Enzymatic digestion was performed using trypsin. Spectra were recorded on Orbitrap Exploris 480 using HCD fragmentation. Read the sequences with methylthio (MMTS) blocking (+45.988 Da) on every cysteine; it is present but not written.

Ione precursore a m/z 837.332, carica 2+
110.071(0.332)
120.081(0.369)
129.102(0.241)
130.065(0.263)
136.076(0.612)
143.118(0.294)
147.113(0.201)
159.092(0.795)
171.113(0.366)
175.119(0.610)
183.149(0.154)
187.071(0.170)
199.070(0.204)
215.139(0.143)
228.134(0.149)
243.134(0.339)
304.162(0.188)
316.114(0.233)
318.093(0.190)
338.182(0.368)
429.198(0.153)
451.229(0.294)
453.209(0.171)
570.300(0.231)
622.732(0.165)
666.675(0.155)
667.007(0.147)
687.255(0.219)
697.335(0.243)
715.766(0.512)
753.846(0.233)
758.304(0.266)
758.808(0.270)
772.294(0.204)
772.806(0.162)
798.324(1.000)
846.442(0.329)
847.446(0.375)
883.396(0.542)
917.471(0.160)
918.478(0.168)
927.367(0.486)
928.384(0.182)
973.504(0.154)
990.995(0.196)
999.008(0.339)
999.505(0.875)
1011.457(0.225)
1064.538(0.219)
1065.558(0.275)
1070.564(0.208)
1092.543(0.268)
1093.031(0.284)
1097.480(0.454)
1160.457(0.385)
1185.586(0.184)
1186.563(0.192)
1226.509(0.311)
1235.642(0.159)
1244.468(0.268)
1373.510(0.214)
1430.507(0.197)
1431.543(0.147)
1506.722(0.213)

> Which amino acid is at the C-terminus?
R, that is, arginine.

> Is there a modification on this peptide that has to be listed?
Yes, it has cyclisation to pyroglutamate on the N-terminus.

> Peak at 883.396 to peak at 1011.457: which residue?
Gap of 128.061 observed, consistent with residue mass 128.059 for glutamine (Q).

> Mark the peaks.
y1 (175.12), y2 (338.18), y3 (453.21), y5 (697.34), y7 (883.40), y8 (1011.46), y9 (1160.46), y13-H2O^2+ (772.81), immonium Y (136.08)

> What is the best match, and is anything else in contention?
(pyro)-QVSSECQGEMLDYR
How sure: 99%

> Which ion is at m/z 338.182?
m/z 338.182 represents y2, namely the last 2 residues (YR), charge 1+.